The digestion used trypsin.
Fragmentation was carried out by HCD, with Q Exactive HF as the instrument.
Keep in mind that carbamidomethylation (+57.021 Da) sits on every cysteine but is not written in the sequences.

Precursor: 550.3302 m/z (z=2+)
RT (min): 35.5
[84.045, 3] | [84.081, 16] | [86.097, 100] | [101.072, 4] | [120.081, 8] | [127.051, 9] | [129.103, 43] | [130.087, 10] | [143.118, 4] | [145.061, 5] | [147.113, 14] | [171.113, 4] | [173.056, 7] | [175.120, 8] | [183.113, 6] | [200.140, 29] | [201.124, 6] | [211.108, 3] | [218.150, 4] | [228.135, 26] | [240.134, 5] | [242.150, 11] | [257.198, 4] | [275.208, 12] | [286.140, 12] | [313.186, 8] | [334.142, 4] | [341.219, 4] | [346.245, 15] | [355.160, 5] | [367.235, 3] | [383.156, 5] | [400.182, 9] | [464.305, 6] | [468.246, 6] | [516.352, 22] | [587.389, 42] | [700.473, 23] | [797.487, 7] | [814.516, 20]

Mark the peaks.
147.113 y1 +K, 275.208 y2 +K, 346.245 y3 +A, 516.352 y5 +GI, 587.389 y6 +A, 700.473 y7 +L, 814.516 y8 +N, 464.305 y9^2+ +L, 173.056 b2 +GD, 286.140 b3 +L, 400.182 b4 +N, 129.103 y1-H2O, 130.087 y1-NH3, 257.198 y2-H2O, 797.487 y8-NH3, 383.156 b4-NH3, 145.061 a2, 143.118 internal GI-CO, 171.113 internal GI, 200.140 internal AK, 228.135 internal LN, 242.150 internal LAG, 313.186 internal AGIA, 341.219 internal LNL, 84.081 immonium K-NH3, 86.097 immonium L/I

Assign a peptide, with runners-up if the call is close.
  GDLNLAGIAKK (confidence 0.99)

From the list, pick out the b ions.
b2, b3 and b4.